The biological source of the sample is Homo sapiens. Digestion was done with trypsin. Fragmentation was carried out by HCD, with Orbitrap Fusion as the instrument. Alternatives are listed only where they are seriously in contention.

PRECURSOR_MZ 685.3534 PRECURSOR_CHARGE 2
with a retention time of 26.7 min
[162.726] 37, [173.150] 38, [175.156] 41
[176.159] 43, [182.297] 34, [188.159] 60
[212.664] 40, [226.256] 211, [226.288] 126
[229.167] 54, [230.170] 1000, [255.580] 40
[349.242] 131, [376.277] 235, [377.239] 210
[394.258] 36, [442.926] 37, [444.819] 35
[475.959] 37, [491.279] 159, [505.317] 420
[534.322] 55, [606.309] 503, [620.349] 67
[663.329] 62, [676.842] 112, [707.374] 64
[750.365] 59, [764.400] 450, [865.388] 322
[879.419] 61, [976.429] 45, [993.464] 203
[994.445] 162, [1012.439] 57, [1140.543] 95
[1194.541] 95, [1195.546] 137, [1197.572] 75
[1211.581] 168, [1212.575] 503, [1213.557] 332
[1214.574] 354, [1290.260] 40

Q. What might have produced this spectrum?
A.
1) [TMT6plex]-FNDGSDEK[TMT6plex], 0.99

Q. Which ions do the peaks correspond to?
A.
- 230.170: tag ion
- 349.242: a1
- 376.277: y1
- 377.239: b1
- 491.279: b2
- 505.317: y2
- 606.309: b3
- 620.349: y3
- 663.329: b4
- 676.842: prec-NH3^2
- 707.374: y4
- 750.365: b5
- 764.400: y5
- 865.388: b6
- 879.419: y6
- 976.429: b7-H2O
- 993.464: y7
- 994.445: b7

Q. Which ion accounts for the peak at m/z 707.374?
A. m/z 707.374 is identified as y4, representing the last 4 residues (SDEK), charge 1+.

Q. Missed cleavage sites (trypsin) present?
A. No site was missed.